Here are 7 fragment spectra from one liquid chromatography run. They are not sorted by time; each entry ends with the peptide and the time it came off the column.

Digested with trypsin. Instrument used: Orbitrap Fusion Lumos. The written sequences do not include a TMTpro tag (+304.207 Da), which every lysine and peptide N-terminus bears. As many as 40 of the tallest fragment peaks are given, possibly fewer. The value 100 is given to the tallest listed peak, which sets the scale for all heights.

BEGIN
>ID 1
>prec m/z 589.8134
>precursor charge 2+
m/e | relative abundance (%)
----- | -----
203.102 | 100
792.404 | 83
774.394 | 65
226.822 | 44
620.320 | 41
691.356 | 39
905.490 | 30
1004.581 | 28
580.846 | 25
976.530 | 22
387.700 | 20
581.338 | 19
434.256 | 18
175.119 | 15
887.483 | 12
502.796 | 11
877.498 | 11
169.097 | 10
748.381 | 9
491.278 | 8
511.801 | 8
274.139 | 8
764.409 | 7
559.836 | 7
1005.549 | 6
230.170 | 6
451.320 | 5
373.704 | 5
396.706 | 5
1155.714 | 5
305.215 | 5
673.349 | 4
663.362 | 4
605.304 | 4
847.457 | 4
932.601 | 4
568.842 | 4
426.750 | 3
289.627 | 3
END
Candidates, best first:
- EGEATLAPS 99%
Interpreted peaks: y2 +PS = 203.10; y3 +A = 274.14; b1 +E = 434.26; b2 +G = 491.28; b3 +E = 620.32; b4 +A = 691.36; b5 +T = 792.40; b6 +L = 905.49; b7 +A = 976.53; b4-H2O = 673.35; b5-H2O = 774.39; b6-H2O = 887.48; a4 = 663.36; a5 = 764.41; a6 = 877.50; internal AP = 169.10; whole tag = 305.22
RT (min): 45.6

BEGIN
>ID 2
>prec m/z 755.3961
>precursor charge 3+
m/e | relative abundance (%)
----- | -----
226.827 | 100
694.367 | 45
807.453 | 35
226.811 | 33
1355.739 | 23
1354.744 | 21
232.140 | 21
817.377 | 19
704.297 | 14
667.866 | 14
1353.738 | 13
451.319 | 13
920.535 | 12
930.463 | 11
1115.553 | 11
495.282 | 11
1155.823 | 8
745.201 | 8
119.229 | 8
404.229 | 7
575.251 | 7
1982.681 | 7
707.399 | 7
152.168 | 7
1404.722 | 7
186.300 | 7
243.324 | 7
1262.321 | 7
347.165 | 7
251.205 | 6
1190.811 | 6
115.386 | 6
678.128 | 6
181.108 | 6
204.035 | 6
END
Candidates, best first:
- STSNILSAANALIENNN(deam)GR 98%
Interpreted peaks: y2 +GR = 232.14; y3 +N(deam) = 347.17; y5 +NN = 575.25; y6 +E = 704.30; y7 +I = 817.38; y8 +L = 930.46; y10 +NA = 1115.55; b4 = 694.37; b5 +I = 807.45; b6 +L = 920.54
RT (min): 83.0

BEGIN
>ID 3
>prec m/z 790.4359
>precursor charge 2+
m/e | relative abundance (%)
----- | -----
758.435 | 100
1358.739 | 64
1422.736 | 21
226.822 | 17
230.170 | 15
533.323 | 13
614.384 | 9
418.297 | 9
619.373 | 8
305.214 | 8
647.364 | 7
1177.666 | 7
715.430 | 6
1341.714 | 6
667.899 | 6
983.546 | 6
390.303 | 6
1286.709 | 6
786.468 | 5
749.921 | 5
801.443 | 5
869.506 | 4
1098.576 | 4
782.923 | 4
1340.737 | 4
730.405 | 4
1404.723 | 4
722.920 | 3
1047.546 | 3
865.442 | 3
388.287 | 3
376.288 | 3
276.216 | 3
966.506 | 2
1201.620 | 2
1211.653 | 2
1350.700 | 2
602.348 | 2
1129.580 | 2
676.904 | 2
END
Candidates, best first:
- LDNM(ox)ATKY 99%
Interpreted peaks: y2 +KY = 614.38; y3 +T = 715.43; y4 +A = 786.47; y6 +NM(ox) = 1047.55; b1 +L = 418.30; b2 +D = 533.32; b3 +N = 647.36; b5 +M(ox)A = 865.44; y5-CH4SO = 869.51; y6-CH4SO = 983.55; y7-CH4SO = 1098.58; b4-CH4SO = 730.41; b5-CH4SO = 801.44; a1 = 390.30; a3 = 619.37; precursor-CH4SO++ = 758.44; whole tag = 305.21
RT (min): 52.4

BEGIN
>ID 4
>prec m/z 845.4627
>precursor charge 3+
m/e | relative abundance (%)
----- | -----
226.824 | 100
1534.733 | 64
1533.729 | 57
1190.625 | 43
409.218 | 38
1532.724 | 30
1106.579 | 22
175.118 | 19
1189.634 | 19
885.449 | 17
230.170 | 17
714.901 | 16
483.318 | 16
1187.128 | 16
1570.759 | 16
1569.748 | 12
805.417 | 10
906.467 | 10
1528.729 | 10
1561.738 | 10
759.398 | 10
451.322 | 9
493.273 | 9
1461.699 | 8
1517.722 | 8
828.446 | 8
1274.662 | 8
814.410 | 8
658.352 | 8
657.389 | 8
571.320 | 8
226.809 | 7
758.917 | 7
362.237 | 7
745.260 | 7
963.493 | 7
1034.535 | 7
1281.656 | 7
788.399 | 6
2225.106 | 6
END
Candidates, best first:
- LKN(deam)GYQDSLFTSPEVAR 98%
Interpreted peaks: y1 +R = 175.12; y5 = 571.32; y6 +S = 658.35; y7 +T = 759.40; y8 +F = 906.47; y10 +SL = 1106.58; y14 = 1569.75; b3++ +LKN(deam) = 483.32; b6++ +GYQ = 657.39; b7++ +D = 714.90; y14 isotope = 1570.76
RT (min): 69.9

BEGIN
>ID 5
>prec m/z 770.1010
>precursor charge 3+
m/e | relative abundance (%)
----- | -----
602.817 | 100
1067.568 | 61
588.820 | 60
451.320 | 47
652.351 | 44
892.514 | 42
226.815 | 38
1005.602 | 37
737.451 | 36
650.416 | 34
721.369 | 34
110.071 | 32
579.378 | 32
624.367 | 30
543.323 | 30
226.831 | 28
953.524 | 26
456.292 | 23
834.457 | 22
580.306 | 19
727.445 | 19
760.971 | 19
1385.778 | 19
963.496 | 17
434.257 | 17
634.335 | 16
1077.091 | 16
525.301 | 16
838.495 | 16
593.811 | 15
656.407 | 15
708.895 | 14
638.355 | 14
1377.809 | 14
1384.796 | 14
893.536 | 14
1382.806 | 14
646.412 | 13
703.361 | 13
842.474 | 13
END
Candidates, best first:
- GYVLTN(deam)NHVINQAQK 90%
- GYVLTNN(deam)HVINQAQK 10%
The fragments leave the site open.
Interpreted peaks under the best match: y1 +K = 451.32; y2 +Q = 579.38; y3 +A = 650.42; y5 +NQ = 892.51; y6 +I = 1005.60; b2 +GY = 525.30; b3 +V = 624.37; b4 +L = 737.45; b5 +T = 838.50; b6 +N(deam) = 953.52; b7 +N = 1067.57; b8++ +H = 602.82; b9++ +V = 652.35; b10++ +I = 708.90; y12-NH3++ = 834.46; b8-H2O++ = 593.81; immonium H = 110.07
RT (min): 57.6

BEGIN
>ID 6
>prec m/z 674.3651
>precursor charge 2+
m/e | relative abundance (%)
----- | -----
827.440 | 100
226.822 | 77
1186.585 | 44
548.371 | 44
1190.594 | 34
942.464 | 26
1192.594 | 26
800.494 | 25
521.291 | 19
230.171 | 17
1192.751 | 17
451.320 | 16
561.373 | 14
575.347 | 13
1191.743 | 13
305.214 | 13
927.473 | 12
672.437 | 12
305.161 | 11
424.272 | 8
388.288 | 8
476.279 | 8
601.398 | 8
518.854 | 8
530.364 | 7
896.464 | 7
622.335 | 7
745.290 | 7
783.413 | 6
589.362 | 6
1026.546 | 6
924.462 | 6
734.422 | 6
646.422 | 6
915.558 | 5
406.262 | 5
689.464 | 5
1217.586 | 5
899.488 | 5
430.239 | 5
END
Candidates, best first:
- TN(deam)TFSAVFR 99%
Interpreted peaks: y7 = 827.44; y8 +N(deam) = 942.46; b1 +T = 406.26; b2 +N(deam) = 521.29; b3 +T = 622.34; b6 +FSA = 927.47; b7 +V = 1026.55; y2-NH3 = 305.16; y8-H2O = 924.46; whole tag = 305.21
RT (min): 69.4

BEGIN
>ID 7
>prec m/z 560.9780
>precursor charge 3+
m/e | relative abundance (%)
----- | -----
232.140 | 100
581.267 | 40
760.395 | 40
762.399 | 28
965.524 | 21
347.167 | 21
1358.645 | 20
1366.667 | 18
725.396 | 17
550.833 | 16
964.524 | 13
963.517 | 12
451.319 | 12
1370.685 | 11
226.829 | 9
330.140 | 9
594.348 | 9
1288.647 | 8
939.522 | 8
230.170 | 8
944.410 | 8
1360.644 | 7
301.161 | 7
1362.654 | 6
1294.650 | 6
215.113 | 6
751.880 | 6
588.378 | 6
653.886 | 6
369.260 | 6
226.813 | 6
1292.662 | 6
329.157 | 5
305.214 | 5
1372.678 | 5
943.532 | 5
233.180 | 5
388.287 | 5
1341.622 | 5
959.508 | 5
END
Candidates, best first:
- KTFDSFN(deam)GR 99%
Interpreted peaks: y2 +GR = 232.14; y3 +N(deam) = 347.17; y5 +SF = 581.27; y8 +TFD = 944.41; b1++ +K = 369.26; b4++ +TFD = 550.83; b5++ +S = 594.35; b7++ +FN(deam) = 725.40; y2-NH3 = 215.11; y3-H2O = 329.16; y3-NH3 = 330.14; whole tag = 305.21
RT (min): 52.9